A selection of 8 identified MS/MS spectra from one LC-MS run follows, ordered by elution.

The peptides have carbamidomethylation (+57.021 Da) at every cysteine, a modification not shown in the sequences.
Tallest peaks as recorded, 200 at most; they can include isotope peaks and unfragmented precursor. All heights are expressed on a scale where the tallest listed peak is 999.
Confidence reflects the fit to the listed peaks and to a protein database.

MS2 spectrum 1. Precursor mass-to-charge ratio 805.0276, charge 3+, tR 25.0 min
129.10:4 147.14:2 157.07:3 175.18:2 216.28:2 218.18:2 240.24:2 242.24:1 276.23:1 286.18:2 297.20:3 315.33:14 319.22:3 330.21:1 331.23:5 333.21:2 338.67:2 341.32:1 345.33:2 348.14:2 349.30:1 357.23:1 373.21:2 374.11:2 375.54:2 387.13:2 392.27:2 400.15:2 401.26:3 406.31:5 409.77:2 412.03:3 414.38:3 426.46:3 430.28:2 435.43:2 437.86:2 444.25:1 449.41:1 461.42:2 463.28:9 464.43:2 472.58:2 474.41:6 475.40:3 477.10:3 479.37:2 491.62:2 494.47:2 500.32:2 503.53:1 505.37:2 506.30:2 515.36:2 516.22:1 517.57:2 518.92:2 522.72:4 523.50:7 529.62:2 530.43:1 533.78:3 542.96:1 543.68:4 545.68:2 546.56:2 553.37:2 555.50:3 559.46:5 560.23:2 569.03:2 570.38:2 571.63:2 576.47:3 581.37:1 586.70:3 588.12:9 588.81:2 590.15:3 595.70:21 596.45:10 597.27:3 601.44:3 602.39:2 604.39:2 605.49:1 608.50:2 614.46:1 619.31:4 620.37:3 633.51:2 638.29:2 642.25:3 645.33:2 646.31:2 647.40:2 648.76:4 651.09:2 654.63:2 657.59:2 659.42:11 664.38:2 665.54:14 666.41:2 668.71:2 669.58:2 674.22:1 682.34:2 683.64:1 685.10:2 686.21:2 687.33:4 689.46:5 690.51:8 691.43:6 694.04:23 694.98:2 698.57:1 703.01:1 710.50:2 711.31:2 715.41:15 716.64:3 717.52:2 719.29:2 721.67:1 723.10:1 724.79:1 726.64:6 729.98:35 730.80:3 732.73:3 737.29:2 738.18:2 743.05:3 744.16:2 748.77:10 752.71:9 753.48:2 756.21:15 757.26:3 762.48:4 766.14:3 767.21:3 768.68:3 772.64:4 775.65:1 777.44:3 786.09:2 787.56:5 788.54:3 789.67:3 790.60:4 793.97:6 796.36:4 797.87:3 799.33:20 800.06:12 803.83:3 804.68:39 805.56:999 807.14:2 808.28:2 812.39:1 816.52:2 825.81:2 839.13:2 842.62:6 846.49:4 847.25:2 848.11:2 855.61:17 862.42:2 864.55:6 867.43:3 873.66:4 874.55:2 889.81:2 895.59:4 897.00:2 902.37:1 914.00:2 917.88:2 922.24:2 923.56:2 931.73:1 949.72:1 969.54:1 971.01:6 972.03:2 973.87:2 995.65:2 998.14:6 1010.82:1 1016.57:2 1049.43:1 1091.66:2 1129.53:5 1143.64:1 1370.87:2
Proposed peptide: [Gln->pyro-Glu]-QDFGQQPQDGRENQGRDNQGR (85%)
Calculated monoisotopic mass: 2412.0551 Da
Intensity explained: 7%
Bond coverage: 8 of 20
Organism: Methylorubrum extorquens
Measured neutral mass: 2412.061 Da
Assignments: [(157.07, "y1-H2O"), (175.18, "y1"), (374.11, "b3"), (474.41, "y4"), (522.72, "y9 2+"), (533.78, "b10-H2O 2+"), (576.47, "y15 3+"), (665.54, "y11 2+"), (687.33, "b6"), (694.04, "y12 2+"), (729.98, "y19 3+"), (799.33, "prec-H2O 3+")]

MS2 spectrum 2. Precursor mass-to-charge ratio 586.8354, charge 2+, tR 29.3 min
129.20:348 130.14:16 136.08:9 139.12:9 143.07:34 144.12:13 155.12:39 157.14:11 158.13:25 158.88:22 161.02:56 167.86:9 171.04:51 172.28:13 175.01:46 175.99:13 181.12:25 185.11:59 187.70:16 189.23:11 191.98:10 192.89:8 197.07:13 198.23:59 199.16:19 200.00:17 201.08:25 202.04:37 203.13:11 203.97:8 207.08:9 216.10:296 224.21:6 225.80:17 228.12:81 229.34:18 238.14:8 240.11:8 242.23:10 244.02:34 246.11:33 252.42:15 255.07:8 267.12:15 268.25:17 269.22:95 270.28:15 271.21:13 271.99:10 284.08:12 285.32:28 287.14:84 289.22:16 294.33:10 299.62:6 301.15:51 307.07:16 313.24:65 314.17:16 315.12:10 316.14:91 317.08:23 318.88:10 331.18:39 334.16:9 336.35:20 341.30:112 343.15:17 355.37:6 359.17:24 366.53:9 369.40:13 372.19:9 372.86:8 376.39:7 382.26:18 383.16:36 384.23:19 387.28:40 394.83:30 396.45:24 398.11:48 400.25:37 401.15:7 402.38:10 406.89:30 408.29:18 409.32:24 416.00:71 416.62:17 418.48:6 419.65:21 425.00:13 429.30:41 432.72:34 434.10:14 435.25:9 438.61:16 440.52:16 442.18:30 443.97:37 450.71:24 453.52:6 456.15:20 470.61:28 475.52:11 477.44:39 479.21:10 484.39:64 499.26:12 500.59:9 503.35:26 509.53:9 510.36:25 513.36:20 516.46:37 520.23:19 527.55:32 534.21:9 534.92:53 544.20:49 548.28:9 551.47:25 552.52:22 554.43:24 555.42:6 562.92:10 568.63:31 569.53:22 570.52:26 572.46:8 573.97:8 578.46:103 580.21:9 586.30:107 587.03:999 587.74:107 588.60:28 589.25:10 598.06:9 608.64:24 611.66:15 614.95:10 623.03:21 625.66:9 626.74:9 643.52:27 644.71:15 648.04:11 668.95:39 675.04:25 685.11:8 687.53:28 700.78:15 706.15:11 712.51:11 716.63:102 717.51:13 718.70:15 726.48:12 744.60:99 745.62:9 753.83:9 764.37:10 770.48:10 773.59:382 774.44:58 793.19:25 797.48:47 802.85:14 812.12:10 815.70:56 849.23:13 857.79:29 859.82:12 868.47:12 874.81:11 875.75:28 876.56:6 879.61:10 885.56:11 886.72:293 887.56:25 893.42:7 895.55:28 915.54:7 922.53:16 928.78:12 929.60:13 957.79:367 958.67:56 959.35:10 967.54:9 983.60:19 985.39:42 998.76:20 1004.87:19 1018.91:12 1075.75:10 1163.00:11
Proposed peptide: SKALGEAEVLR (99%)
Calculated monoisotopic mass: 1171.6561 Da
Intensity explained: 27%
Bond coverage: 8 of 10
Measured neutral mass: 1171.656 Da
Assignments: [(198.23, "b2-H2O"), (216.10, "b2"), (269.22, "b3-H2O"), (287.14, "b3"), (387.28, "y3"), (400.25, "b4"), (401.15, "b4 isotope"), (516.46, "y4"), (716.63, "y6"), (717.51, "y6 isotope"), (773.59, "y7"), (774.44, "y7 isotope"), (885.56, "b9"), (886.72, "y8"), (887.56, "y8 isotope"), (957.79, "y9"), (958.67, "y9 isotope"), (998.76, "b10")]

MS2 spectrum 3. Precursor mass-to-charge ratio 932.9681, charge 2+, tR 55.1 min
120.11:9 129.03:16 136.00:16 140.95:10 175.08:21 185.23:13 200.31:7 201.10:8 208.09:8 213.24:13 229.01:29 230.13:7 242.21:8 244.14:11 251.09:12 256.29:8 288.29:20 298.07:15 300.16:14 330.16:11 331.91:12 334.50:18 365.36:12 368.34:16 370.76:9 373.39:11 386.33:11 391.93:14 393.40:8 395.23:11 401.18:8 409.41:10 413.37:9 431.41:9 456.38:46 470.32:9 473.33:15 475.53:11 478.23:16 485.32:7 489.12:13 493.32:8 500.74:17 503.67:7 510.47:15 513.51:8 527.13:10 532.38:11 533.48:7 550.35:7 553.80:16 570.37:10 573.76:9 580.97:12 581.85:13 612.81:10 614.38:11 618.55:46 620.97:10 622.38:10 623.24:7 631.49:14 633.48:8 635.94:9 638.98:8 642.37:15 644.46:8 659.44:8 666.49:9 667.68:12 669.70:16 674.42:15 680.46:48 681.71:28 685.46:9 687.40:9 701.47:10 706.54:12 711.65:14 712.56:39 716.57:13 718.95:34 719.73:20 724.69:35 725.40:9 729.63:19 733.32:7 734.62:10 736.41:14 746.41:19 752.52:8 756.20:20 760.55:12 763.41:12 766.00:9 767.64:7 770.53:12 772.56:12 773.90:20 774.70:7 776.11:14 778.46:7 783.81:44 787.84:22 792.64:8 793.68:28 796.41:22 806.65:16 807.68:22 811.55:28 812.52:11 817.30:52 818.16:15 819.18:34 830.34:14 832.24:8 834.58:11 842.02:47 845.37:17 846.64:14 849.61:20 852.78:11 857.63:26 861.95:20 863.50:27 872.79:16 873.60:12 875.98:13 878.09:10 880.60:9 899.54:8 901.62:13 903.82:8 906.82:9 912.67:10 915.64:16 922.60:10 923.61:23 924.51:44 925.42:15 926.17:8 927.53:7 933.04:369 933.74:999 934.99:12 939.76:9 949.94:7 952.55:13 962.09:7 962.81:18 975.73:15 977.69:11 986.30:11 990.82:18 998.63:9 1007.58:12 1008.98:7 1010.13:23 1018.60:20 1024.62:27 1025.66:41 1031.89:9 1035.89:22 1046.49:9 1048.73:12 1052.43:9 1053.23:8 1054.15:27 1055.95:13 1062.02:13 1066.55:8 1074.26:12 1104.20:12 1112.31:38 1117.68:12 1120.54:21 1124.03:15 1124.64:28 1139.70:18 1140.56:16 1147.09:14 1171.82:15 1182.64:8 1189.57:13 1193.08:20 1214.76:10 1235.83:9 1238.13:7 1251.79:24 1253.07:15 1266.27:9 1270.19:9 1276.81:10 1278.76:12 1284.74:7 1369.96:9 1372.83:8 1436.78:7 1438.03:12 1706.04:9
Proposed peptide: DLAEGQKVTYEVEIDR (99%)
Calculated monoisotopic mass: 1863.9214 Da
Intensity explained: 8%
Bond coverage: 10 of 15
Measured neutral mass: 1863.922 Da
Assignments: [(136.00, "imm Y"), (175.08, "y1"), (201.10, "a2"), (229.01, "b2"), (300.16, "b3"), (386.33, "y3-NH3"), (532.38, "y4"), (614.38, "b6"), (631.49, "y5"), (718.95, "y12 2+"), (725.40, "b7-NH3"), (760.55, "y6"), (783.81, "y13 2+"), (819.18, "y14 2+"), (923.61, "y7"), (1024.62, "y8"), (1251.79, "y10"), (1436.78, "y12")]

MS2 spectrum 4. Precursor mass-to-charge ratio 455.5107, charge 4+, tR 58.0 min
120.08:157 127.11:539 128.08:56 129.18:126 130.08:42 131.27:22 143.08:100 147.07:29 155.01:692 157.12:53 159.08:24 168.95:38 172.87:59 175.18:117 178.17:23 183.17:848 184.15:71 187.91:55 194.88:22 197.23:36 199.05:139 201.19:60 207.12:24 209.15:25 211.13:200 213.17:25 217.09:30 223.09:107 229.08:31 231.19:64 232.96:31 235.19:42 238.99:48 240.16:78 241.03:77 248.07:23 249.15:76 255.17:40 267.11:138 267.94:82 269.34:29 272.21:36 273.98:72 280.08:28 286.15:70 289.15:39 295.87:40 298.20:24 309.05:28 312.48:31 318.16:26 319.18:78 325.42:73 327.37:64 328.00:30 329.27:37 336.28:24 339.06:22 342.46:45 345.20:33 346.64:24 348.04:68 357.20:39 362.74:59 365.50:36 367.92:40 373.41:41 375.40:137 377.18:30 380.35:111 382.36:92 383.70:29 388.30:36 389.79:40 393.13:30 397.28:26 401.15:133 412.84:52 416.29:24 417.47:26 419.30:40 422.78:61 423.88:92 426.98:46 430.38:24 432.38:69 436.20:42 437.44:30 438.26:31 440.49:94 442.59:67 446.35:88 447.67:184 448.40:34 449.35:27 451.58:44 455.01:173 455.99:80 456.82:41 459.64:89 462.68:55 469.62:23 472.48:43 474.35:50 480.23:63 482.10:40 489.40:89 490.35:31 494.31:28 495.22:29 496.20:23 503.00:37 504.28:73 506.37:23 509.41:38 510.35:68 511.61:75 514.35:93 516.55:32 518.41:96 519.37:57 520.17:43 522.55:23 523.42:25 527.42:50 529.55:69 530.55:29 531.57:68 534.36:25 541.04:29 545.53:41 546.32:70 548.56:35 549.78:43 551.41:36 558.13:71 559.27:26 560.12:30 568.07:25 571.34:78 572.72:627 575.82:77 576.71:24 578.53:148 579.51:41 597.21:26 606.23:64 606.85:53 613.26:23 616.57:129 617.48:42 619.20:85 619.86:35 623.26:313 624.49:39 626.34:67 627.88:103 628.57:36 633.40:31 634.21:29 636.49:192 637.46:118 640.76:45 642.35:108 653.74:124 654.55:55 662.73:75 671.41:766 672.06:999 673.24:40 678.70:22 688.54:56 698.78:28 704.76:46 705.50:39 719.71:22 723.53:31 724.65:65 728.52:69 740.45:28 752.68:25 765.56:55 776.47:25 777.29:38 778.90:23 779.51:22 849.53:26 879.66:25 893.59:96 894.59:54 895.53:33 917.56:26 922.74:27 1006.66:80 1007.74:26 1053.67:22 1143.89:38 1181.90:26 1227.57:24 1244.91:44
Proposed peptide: GPIPLPTHIEKFTVNR (99%)
Calculated monoisotopic mass: 1818.0152 Da
Intensity explained: 31%
Bond coverage: 11 of 15
Organism: Methylorubrum extorquens
Measured neutral mass: 1818.014 Da
Assignments: [(120.08, "imm F"), (127.11, "a2"), (155.01, "b2"), (175.18, "y1"), (183.17, "b4 2+"), (388.30, "y3"), (489.40, "y4"), (490.35, "y4 isotope"), (572.72, "y9 2+"), (623.26, "y10 2+"), (636.49, "y5"), (671.41, "y11 2+"), (893.59, "y7"), (894.59, "y7 isotope"), (1006.66, "y8"), (1007.74, "y8 isotope")]

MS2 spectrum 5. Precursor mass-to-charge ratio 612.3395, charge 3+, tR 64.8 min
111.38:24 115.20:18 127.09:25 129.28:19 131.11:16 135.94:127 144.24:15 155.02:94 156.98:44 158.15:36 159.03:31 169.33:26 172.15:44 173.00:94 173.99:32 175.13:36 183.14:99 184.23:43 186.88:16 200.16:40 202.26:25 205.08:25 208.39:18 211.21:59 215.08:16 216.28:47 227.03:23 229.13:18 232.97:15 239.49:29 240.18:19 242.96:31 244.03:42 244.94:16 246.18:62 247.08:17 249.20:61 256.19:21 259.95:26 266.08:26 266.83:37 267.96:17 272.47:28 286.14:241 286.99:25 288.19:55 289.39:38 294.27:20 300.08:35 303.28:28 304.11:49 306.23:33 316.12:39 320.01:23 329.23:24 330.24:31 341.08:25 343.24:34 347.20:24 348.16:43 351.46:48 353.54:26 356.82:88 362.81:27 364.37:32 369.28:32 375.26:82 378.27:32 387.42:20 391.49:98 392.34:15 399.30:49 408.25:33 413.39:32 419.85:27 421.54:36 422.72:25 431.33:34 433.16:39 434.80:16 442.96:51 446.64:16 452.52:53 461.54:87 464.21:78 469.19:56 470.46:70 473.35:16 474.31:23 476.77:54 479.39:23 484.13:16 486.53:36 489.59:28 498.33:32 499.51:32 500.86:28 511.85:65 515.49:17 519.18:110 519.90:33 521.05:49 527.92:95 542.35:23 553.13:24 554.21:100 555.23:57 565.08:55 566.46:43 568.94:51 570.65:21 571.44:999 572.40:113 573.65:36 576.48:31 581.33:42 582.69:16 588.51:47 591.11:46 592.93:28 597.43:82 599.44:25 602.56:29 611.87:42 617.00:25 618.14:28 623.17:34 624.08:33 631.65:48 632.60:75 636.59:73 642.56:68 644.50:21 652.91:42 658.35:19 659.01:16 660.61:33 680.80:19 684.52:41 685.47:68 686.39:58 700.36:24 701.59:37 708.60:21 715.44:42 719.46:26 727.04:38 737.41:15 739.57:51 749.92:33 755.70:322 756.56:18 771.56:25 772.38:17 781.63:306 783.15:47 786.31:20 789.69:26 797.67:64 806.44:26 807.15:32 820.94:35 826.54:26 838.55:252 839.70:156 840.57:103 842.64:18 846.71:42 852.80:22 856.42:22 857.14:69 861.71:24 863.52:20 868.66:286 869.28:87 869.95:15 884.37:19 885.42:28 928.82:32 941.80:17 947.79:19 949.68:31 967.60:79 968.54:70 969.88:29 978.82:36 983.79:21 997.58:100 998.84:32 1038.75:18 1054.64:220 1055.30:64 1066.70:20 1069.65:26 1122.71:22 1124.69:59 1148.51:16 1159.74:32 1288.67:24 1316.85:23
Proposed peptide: LDRVAEALEGPLPVEAR (99%)
Calculated monoisotopic mass: 1833.9949 Da
Intensity explained: 35%
Bond coverage: 9 of 16
Organism: Methylorubrum extorquens
Measured neutral mass: 1833.997 Da
Assignments: [(175.13, "y1"), (246.18, "y2"), (286.14, "y5 2+"), (375.26, "y3"), (391.49, "y7 2+"), (474.31, "y4"), (519.18, "b10-H2O 2+ or b10-NH3 2+"), (527.92, "b10 2+"), (571.44, "y5"), (572.40, "y5 isotope"), (755.70, "b7"), (756.56, "b7 isotope"), (781.63, "y7"), (838.55, "y8"), (839.70, "y8 isotope"), (868.66, "b8"), (967.60, "y9"), (997.58, "b9"), (1054.64, "b10")]

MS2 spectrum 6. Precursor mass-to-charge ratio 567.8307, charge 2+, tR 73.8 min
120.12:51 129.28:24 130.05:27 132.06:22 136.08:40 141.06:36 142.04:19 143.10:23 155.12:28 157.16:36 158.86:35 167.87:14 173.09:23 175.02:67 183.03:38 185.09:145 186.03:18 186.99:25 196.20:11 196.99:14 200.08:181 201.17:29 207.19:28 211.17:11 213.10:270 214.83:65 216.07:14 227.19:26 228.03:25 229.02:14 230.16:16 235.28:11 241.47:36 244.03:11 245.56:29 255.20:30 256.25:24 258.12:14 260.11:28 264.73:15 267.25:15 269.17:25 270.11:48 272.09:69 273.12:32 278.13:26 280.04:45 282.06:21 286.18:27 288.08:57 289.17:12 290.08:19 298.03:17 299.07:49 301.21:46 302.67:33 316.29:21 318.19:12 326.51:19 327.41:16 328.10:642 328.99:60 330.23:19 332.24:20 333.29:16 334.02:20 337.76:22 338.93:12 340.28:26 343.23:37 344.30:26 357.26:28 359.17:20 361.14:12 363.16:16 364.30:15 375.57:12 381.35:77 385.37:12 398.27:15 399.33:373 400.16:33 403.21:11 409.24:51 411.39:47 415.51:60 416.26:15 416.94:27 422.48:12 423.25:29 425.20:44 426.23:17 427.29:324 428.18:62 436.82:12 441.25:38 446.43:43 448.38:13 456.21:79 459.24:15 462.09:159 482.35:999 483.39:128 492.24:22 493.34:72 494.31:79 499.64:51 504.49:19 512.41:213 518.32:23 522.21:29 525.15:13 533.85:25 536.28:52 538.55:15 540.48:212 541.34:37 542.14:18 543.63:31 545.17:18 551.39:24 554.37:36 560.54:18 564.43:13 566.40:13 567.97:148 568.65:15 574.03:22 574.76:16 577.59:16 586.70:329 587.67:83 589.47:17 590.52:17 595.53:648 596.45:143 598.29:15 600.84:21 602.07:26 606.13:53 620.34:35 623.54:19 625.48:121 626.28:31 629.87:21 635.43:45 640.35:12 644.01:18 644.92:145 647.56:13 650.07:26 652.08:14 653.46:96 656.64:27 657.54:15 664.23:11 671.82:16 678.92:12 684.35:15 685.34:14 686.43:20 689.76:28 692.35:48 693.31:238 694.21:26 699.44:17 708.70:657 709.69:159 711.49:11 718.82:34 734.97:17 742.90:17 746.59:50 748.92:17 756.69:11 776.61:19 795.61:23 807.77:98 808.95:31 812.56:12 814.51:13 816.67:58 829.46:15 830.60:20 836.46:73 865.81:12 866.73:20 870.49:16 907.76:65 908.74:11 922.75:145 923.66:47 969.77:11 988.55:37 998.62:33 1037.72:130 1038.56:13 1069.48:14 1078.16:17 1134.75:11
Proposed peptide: PDDVLLPLPR (99%)
Calculated monoisotopic mass: 1133.6445 Da
Intensity explained: 52%
Bond coverage: 6 of 9
Measured neutral mass: 1133.647 Da
Assignments: [(185.09, "a2"), (213.10, "b2"), (328.10, "b3"), (399.33, "a4"), (409.24, "b4-H2O"), (427.29, "b4"), (428.18, "b4 isotope"), (462.09, "y8 2+"), (482.35, "y4"), (483.39, "y4 isotope"), (512.41, "a5"), (540.48, "b5"), (541.34, "b5 isotope"), (595.53, "y5"), (596.45, "y5 isotope"), (625.48, "a6"), (635.43, "b6-H2O"), (653.46, "b6"), (708.70, "y6"), (709.69, "y6 isotope"), (807.77, "y7"), (808.95, "y7 isotope"), (922.75, "y8"), (923.66, "y8 isotope"), (1037.72, "y9"), (1038.56, "y9 isotope")]

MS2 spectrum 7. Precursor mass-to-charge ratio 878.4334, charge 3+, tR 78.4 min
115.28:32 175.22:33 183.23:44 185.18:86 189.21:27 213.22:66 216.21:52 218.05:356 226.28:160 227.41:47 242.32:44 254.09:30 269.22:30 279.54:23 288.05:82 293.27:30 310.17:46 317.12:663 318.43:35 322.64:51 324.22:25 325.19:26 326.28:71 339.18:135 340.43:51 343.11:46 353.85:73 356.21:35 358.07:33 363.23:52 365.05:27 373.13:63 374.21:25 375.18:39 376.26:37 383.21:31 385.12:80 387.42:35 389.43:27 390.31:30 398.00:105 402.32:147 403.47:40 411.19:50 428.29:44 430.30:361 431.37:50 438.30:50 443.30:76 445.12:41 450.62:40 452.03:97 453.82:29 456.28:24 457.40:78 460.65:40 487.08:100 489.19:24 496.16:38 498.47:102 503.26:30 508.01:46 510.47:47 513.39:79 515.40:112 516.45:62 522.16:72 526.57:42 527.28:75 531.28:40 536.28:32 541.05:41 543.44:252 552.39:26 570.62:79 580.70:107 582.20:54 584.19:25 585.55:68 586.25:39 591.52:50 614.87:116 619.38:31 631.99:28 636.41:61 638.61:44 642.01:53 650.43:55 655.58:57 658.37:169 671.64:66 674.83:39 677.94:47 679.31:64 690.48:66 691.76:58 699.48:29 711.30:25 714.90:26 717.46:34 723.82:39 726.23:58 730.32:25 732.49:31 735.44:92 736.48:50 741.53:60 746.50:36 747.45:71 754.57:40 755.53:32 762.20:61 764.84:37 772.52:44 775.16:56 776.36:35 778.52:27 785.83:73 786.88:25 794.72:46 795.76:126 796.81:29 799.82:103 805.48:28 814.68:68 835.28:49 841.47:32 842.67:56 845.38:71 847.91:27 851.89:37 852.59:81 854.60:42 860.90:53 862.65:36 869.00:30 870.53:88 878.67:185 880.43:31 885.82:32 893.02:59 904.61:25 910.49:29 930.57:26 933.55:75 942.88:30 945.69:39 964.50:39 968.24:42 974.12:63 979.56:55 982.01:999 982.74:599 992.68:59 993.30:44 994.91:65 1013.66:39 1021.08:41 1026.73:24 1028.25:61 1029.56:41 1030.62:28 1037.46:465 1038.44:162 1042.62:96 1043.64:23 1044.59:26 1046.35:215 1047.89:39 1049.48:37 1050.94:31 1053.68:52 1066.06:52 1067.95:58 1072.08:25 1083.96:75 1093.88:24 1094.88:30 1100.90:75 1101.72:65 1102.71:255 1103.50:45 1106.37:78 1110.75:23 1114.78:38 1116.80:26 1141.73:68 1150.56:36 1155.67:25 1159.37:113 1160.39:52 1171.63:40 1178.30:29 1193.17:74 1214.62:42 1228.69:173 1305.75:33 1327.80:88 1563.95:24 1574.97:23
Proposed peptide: GCVILQPYDMEVGAGTFHPATTLR (99%)
Calculated monoisotopic mass: 2632.2778 Da
Intensity explained: 33%
Bond coverage: 12 of 23
Organism: Methylorubrum extorquens
Measured neutral mass: 2632.278 Da
Assignments: [(175.22, "y1"), (218.05, "b2"), (317.12, "b3"), (402.32, "a4"), (430.30, "b4"), (431.37, "b4 isotope"), (543.44, "b5 or y5-H2O"), (614.87, "y12 2+"), (658.37, "y6"), (735.44, "y20 3+"), (795.76, "b15 2+"), (982.01, "y18 2+"), (1037.46, "b19 2+"), (1046.35, "y19 2+"), (1102.71, "y20 2+"), (1159.37, "y21 2+"), (1171.63, "y11"), (1228.69, "y12"), (1327.80, "y13")]

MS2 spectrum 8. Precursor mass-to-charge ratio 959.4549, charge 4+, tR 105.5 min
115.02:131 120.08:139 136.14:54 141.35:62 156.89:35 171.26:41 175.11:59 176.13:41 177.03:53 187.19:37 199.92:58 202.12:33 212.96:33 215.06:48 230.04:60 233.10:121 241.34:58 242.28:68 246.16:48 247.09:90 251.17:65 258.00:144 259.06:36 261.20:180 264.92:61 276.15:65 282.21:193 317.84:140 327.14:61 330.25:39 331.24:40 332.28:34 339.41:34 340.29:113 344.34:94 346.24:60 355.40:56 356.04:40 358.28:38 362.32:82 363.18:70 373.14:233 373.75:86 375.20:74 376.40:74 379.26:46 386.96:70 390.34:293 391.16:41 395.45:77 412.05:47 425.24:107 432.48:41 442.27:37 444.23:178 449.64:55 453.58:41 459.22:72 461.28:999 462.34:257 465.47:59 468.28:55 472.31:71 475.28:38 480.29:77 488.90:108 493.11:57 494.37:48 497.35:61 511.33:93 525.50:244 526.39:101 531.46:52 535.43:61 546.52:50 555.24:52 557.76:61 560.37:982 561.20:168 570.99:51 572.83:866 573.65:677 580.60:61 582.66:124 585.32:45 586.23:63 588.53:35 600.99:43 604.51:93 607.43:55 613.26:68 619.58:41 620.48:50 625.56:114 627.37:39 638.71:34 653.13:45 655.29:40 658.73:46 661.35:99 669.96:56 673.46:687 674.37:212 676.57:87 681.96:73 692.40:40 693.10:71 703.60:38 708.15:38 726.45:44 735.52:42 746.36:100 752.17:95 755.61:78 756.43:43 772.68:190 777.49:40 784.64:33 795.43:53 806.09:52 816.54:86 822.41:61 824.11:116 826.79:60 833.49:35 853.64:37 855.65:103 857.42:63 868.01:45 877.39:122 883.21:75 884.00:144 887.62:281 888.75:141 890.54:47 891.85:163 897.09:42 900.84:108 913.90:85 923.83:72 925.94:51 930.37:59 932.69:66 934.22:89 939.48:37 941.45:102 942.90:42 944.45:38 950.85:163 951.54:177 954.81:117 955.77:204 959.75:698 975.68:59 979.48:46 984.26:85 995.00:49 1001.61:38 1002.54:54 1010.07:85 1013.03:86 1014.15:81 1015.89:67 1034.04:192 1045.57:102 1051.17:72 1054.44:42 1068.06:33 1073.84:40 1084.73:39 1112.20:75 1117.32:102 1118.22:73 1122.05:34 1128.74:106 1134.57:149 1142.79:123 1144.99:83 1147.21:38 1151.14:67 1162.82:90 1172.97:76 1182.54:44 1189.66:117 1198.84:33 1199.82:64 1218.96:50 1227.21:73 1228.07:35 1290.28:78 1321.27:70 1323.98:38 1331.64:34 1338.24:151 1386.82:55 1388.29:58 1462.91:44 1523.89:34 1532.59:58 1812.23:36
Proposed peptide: FLYTPMFYPGNYGFIPHTLSGDGDPCDVLVANTR (90%)
Calculated monoisotopic mass: 3833.7858 Da
Intensity explained: 33%
Bond coverage: 14 of 33
Organism: Methylorubrum extorquens
Measured neutral mass: 3833.790 Da
Assignments: [(120.08, "imm F"), (136.14, "imm Y"), (175.11, "y1"), (261.20, "b2"), (276.15, "y2"), (390.34, "y3"), (391.16, "y3 isotope"), (444.23, "y4-NH3 or y8 2+"), (461.28, "y4"), (462.34, "y4 isotope"), (525.50, "b4"), (526.39, "b4 isotope"), (560.37, "y5"), (561.20, "y5 isotope"), (572.83, "y10 2+"), (673.46, "y6"), (674.37, "y6 isotope"), (772.68, "y7"), (887.62, "y8"), (888.75, "y8 isotope"), (1045.57, "b8-H2O"), (1142.79, "y21 2+"), (1189.66, "a10"), (1331.64, "b11"), (1338.24, "y25 2+")]

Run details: This sample is of Methylorubrum extorquens PA1 origin. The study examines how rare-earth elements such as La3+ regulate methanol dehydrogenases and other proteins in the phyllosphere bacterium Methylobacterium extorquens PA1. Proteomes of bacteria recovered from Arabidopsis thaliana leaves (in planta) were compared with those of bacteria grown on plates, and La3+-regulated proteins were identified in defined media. Sample details: strain: PA1; material: bacterial cells. The protein sample was treated with trypsin for digestion. Instrument and fragmentation method: Orbitrap Fusion, HCD. MS2 resolution: low (0.5 m/z tolerance).